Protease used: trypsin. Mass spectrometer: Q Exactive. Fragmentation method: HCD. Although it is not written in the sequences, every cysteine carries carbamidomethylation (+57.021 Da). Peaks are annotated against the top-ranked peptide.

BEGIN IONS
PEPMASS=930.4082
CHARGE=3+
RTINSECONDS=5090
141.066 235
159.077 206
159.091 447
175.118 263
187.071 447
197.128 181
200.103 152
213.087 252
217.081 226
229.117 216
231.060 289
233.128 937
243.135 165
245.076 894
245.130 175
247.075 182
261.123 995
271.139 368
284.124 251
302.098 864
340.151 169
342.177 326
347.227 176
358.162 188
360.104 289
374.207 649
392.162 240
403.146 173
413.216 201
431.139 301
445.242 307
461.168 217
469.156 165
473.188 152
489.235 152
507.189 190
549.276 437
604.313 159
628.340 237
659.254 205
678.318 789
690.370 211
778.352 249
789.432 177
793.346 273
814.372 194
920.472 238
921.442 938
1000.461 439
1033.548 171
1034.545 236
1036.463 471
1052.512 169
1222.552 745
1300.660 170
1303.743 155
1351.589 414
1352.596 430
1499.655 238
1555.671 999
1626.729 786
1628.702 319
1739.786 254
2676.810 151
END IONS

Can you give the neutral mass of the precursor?
Applying (m/z − 1.00728) × 3 yields 2788.203 Da.

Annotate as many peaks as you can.
y12+ 1555.671
int. PY 261.123
y7+ 921.442
int. PY-CO 233.128
int. DE 245.076
b3+ 302.098
y5+ 678.318
y13+ 1626.729
y9+ 1222.552
int. PYL 374.207
y8+ 1036.463
imm(W) 159.091
b2+ 187.071
y16++ 1000.461
y4+ 549.276
y10+ M+1 1352.596
y10+ 1351.589
int. PYLA 445.242
b4+ 431.139
int. DD 231.060
int. DDE 360.104
y6+ 793.346
y1+ 175.118
y14+ 1739.786
y12++ 778.352
int. MPY 392.162
int. ES 217.081
int. LD 229.117
a2+ 159.077
b6+ 659.254
int. DMPY 507.189
int. DEL 358.162
int. DM 247.075
a4+ 403.146
int. DEL-H2O 340.151
int. EL 243.135
int. DDEL 473.188

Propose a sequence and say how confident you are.
ADDELDMPYLAGFEWDKDESWTR, high